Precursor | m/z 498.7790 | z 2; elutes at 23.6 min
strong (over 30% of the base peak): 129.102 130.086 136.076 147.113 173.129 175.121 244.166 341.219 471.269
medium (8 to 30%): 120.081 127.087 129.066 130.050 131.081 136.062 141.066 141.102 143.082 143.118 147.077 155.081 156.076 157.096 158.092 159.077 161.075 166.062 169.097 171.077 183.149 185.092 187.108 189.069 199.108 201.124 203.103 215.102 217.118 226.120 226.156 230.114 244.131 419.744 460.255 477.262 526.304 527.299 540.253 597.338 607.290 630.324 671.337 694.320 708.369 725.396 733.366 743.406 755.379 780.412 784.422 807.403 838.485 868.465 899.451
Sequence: ASIQAHLEK (99%)
Chemical formula: C43H73N13O14 | Monoisotopic mass: 995.5400 Da | Explained intensity: 28% | Bond coverage: 5 of 8 | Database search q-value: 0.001 | Order not fixed by the main ion series: A1-S2, H6-E8
Fragment matches: y1-H2O = 129.10; y1-NH3 = 130.09; a2 = 131.08; b2-H2O = 141.07; y1 = 147.11; b2 = 159.08; a3 = 244.17; y7^2 = 419.74; y4 = 526.30; y5 = 597.34; y6-NH3 = 708.37; y6 = 725.40; y7 = 838.49

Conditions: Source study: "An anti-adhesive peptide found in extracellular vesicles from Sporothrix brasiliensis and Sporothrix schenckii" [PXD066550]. The sample was taken from Sporothrix sp. Digested with trypsin. Peptides were fragmented with HCD and the spectra were recorded on Orbitrap Exploris 480.